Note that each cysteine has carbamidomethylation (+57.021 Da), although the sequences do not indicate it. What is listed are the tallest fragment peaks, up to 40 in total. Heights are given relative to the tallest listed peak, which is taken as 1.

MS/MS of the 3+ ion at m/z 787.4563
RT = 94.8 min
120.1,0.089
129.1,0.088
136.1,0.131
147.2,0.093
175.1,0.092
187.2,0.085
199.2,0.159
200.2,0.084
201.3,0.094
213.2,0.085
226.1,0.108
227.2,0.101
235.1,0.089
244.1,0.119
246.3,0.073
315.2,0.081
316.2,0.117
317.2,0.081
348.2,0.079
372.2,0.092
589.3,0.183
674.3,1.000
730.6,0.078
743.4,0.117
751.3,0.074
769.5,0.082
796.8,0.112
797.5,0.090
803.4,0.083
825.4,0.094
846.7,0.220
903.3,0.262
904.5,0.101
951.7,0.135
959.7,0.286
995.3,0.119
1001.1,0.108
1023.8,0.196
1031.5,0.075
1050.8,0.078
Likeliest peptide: AN(deam)GAGALLVSRPLDIDLPQVIVK (prob. 0.98)
Modifications: deamidation on N2
Calculated monoisotopic mass: 2359.3475 Da
Matched intensity: 37%
Bond coverage: 10 of 22
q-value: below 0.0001
Observed mass: 2359.347 Da
Residues the ladder does not order: A1-N2, V9-D16, L17-I21
Explained peaks:
mz,ion
959.7,y17^2
903.3,y16^2
846.7,y15^2
1023.8,y19^2
244.1,b3
995.3,y18^2
796.8,y7
226.1,b3-H2O
147.2,y1
372.2,b5
129.1,y1-H2O
187.2,b2
315.2,b4
751.3,b9-NH3
246.3,y2

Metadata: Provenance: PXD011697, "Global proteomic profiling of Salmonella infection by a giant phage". Material from Salmonella phage SPN3US was analysed. The sample: material: cells; medium: M9CA medium with glucose. The digest was prepared with trypsin. Spectrometer: Orbitrap Fusion Lumos. Fragment tolerance: 0.5 m/z.